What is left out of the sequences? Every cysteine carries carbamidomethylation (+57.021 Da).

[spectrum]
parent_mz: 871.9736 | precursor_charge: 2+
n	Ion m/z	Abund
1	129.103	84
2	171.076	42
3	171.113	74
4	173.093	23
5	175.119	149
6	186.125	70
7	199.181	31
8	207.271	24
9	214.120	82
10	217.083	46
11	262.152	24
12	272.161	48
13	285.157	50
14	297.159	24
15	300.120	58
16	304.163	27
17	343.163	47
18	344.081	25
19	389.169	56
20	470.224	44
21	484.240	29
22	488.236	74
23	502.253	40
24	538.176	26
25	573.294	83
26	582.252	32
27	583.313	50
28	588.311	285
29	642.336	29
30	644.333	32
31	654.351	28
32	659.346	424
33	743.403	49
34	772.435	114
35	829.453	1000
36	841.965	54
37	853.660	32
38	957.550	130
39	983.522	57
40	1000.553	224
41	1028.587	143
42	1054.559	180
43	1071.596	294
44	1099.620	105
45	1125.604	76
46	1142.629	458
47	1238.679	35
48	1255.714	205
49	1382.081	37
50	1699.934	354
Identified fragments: b2 = 171.113 | internal AT = 173.093 | y1 = 175.119 | internal SE = 217.083 | b3 = 272.161 | internal GNL = 285.157 | y2 = 304.163 | internal ATSE = 389.169 | b5-H2O = 470.224 | b5 = 488.236 | b6-H2O = 583.313 | y5 = 588.311 | b7-H2O = 654.351 | y6 = 659.346 | y7 = 772.435 | y8 = 829.453 | y9-NH3 = 983.522 | y9 = 1000.553 | y10-NH3 = 1054.559 | y10 = 1071.596 | y11-NH3 = 1125.604 | y11 = 1142.629 | y12-NH3 = 1238.679 | y12 = 1255.714
Proposed peptide: VATSELAAK(carb)GIAGNLER
Assignment confidence: highly likely
Molecular formula: C73H127N23O26; Theoretical neutral mass: 1741.9323 Da; Precursor error: +0.2 ppm; Intensity explained: 70%; Bonds covered: 12 of 16; Measured neutral mass: 1741.933 Da; Order taken from the database: V1-A2, S4-E5, G13-L15

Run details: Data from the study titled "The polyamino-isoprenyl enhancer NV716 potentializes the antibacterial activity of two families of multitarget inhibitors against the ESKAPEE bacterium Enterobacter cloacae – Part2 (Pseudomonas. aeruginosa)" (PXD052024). The sample was taken from Pseudomonas aeruginosa BWHPSA046. Sample conditions: strain: PAO1; material: total cell lysate; extract: streptavidin enrichment of desthiobiotin-clicked proteins. The protease here was trypsin. Instrument for these spectra: Q Exactive Plus. Note that fragments of known charge are reported as if singly charged.